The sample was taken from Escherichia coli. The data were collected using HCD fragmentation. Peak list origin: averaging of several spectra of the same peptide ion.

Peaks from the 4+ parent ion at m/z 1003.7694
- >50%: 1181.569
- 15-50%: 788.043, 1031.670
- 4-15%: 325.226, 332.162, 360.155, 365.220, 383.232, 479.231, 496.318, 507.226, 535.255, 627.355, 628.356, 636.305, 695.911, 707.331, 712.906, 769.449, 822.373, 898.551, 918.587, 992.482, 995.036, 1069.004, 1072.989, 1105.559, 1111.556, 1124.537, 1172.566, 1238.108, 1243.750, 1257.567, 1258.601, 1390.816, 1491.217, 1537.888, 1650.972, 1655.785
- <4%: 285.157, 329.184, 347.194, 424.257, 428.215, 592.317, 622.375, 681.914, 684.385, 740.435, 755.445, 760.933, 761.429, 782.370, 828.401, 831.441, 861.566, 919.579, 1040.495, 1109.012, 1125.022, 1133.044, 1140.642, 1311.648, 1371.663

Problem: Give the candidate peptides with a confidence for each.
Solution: KPVPVLNIGLPDFFIPQGTQEEMRAELGLDATGMEAK
How sure: confident, 99%

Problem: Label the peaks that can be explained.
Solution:
y3+ 347.194
y5+ 535.255
y6+ 636.305
y8+ 822.373
y10+ 992.482
y11+ 1105.559
y19++ 1040.495
y20++ 1069.004
y21++ 1133.044
y22++ 1181.569
y22+++ 788.043
y23++ 1238.108
y24++ 1311.648
y27++ 1491.217
b3+ 325.226
b8+ 861.566
b9+ 918.587
b10+ 1031.670
b12+ 1243.750
b12++ 622.375
b13+ 1390.816
b13++ 695.911
b14+ 1537.888
b14++ 769.449
b15+ 1650.972
y3-H2O+ 329.184
y21-NH3++ 1124.537
y22-H2O++ 1172.566
b14-NH3++ 760.933
internal NIG 285.157
internal PDF 360.155
internal PVLN 424.257
internal PDFF 507.226
b14-NH3++ 13C 761.429
b9+ 13C 919.579
y21-NH3++ 13C 1125.022